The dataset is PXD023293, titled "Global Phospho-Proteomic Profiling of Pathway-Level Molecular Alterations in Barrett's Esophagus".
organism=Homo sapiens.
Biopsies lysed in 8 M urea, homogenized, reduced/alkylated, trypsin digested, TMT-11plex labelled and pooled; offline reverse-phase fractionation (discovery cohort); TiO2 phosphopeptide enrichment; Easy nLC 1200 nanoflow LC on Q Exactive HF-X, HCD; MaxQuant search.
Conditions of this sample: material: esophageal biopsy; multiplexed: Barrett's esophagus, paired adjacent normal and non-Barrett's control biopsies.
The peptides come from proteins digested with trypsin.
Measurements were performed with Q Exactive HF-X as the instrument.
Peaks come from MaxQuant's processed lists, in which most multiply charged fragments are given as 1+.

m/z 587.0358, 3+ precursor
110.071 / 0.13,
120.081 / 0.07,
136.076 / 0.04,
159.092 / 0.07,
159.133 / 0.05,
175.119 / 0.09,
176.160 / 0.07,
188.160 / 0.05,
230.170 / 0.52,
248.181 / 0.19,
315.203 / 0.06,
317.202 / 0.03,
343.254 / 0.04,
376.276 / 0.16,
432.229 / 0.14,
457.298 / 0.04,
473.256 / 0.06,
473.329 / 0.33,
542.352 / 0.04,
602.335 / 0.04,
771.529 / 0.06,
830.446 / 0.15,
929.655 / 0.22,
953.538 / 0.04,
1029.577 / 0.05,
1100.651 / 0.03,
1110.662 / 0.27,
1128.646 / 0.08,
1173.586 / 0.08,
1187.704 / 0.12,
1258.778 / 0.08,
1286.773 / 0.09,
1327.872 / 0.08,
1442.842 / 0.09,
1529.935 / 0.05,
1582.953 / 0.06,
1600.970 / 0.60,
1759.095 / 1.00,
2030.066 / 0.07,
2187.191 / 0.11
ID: (tmt)-SDLGLDK(tmt)VPK(tmt) - 99%
PTMs: a TMT 6/10/11-plex tag on the N-terminus, a TMT 6/10/11-plex tag on K7 and a TMT 6/10/11-plex tag on K10 | Monoisotopic mass: 1758.0860 Da | Error: -0.2 ppm | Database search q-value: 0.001 | Protein match: Decorin (DCN, P07585) | Observed mass: 1758.086 Da | Peptide ends: one end was not made by the enzyme
Fragment annotation: 230.170 tag ion | 317.202 b_1 | 376.276 y_1 | 432.229 b_2 | 473.329 y_2 | 602.335 b_4 | 830.446 b_6 | 929.655 y_4 | 1187.704 b_7 | 1258.778 a_8 | 1286.773 b_8 | 1327.872 y_8 | 1759.095 p